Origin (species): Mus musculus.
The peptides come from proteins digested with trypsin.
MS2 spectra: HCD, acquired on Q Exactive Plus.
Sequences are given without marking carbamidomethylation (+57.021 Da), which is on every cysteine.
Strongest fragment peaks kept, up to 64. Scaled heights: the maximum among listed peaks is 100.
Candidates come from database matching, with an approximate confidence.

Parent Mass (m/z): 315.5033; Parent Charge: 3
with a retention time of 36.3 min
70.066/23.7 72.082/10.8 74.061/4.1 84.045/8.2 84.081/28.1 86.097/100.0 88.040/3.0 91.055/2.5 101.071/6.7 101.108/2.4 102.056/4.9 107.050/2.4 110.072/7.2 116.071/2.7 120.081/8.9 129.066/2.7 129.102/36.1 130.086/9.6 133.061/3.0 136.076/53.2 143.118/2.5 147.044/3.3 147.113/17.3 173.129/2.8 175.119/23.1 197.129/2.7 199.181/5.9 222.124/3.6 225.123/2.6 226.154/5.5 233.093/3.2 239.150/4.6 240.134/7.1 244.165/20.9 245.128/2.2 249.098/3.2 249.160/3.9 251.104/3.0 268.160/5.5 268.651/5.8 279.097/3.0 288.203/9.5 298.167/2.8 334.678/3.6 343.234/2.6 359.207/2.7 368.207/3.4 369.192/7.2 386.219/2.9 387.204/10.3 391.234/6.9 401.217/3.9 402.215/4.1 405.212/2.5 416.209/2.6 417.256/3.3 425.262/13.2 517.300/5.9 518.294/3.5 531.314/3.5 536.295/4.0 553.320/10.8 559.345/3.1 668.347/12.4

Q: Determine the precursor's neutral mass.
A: 943.488 Da [(m/z − 1.00728) × 3].

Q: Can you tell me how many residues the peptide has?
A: 7 residues long.

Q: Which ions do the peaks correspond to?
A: 175.119 [y1], 288.203 [y2], 425.262 [y3], 553.320 [y4], 668.347 [y5], 334.678 [y5^2+], 416.209 [y6^2+], 536.295 [y4-NH3], 268.651 [y4-NH3^2+], 249.160 [a2], 251.104 [internal YD-CO], 279.097 [internal YD], 84.045 [immonium Q-NH3], 86.097 [immonium L/I], 88.040 [immonium D], 101.071 [immonium Q], 110.072 [immonium H], 136.076 [immonium Y]

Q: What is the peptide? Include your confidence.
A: LYDQHIR (confidence 99%)

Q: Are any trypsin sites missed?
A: None present.

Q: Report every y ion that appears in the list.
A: y1, y2, y3, y4, y5 and y6.